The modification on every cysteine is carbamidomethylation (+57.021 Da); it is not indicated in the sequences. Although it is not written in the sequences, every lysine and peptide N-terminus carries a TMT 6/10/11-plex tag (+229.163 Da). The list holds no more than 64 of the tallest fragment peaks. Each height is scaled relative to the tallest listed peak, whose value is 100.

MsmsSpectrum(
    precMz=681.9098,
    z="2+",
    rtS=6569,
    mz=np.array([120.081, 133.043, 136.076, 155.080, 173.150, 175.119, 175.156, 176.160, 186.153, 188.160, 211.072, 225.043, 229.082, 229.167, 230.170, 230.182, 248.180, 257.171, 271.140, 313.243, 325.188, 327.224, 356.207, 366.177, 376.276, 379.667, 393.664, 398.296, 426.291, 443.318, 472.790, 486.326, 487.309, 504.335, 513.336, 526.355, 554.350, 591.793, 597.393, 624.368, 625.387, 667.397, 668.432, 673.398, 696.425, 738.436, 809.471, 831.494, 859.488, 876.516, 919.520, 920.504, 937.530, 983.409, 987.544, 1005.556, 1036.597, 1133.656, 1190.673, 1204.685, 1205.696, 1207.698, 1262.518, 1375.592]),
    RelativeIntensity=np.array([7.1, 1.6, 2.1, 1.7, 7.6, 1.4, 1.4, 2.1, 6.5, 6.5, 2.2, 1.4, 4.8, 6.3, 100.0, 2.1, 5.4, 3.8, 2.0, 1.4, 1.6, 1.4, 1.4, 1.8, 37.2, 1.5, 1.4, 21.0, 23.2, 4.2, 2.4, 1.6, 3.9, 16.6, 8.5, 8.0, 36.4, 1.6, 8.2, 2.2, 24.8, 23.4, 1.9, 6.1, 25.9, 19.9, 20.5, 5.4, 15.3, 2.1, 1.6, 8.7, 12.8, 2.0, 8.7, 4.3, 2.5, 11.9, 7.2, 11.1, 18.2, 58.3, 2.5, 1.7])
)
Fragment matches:
- immonium Y, 136.08
- intact tag, 230.17
- internal QAA, 271.14
- b1, 327.22
- y1, 376.28
- a2, 398.30
- b2, 426.29
- y2-H2O, 486.33
- y2-NH3, 487.31
- y2, 504.34
- a3, 526.36
- b3, 554.35
- a4, 597.39
- b4, 625.39
- y3, 667.40
- a5, 668.43
- precursor-NH3²⁺, 673.40
- b5, 696.43
- y4, 738.44
- y5, 809.47
- a6, 831.49
- b6, 859.49
- y6-NH3, 920.50
- y6, 937.53
- b7, 987.54
- y7, 1036.60
Call: PVQAAYQK (0.99)
PTMs: only the fixed ones | Chemical formula: C57[13C]8H105N13[15N]2O16 | Mass error: -1.6 ppm | Bonds covered: 7 of 7 | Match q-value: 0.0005 | Protein match: Hemoglobin subunit beta (HBB, P68871) | Organism: Homo sapiens | Neutral mass: 1361.805 Da | Termini: one end was not made by the enzyme

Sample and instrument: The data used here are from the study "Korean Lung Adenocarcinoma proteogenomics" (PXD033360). The sample under study is from Homo sapiens. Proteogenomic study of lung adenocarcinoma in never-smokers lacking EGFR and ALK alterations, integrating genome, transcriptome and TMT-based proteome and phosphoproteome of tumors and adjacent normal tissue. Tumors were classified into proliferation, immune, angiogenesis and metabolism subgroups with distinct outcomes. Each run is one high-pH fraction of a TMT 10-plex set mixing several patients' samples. Sample conditions: material: lung tissue; clinical group: never-smoker lung adenocarcinoma without EGFR or ALK alteration; extract: tryptic peptides, high-pH reversed-phase fraction, global proteome; fraction: 11. The proteins had been digested by trypsin. Instrument and fragmentation method: Q Exactive, HCD.